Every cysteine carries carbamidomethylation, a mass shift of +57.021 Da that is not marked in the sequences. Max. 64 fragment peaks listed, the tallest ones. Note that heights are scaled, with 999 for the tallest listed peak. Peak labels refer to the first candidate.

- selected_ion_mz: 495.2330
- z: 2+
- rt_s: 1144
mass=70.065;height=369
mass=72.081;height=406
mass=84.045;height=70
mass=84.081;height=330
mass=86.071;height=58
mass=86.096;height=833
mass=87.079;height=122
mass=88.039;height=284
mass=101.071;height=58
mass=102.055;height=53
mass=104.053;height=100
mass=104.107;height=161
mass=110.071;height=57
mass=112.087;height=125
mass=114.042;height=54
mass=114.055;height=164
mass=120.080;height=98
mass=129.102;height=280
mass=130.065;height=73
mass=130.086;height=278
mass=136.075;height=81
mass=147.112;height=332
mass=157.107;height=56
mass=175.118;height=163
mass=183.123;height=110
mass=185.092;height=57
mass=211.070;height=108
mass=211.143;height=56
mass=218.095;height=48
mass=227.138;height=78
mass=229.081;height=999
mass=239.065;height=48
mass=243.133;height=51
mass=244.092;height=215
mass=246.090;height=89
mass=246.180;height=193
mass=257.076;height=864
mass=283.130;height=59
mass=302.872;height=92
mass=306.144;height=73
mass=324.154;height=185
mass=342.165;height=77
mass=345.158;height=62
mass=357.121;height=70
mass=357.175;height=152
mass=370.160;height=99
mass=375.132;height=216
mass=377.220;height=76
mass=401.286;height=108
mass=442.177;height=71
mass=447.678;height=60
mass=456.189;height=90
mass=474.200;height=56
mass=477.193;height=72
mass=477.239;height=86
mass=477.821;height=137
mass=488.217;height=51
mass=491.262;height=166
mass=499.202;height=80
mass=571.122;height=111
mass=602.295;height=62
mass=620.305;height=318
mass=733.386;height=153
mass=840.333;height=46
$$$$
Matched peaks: 229.081 is a(2), 257.076 is b(2), 86.096 is imm(L/I), 72.081 is imm(V), 147.112 is y(1), 84.081 is imm(K-NH3), 620.305 is y(5), 88.039 is imm(D), 129.102 is y(1)-H2O, 130.086 is y(1)-NH3, 375.132 is internal ENM, 244.092 is internal EN, 246.180 is y(2), 491.262 is y(4), 114.055 is a(1), 733.386 is y(6), 357.175 is internal IEN, 104.053 is imm(M), 370.160 is b(3), 246.090 is internal NM, 499.202 is b(4), 342.165 is a(3), 377.220 is y(3), 84.045 is imm(E-H2O), 357.121 is internal ENM-H2O, 345.158 is internal NMV, 602.295 is y(5)-H2O, 474.200 is internal ENMV, 102.055 is imm(E), 488.217 is internal IENM, 243.133 is internal IE, 239.065 is b(2)-H2O, 218.095 is internal NM-CO
Possible peptides:
1) [Delta:H(2)C(2)]-DDIENMVK [very likely, 85%]
Modified residues: an acetaldehyde adduct on the N-terminus; Theoretical neutral mass: 988.4535 Da; Mass error: -2.1 ppm; Backbone bonds with an ion: 6 of 7; Measured neutral mass: 988.451 Da

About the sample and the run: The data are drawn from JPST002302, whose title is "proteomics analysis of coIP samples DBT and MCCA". Source species: Mus musculus. Recorded for this sample: genotype: wild type; treatment: anti-DBT antibody pull-down. Digestion protease: trypsin. Tandem mass spectra were obtained on Q Exactive by means of HCD fragmentation.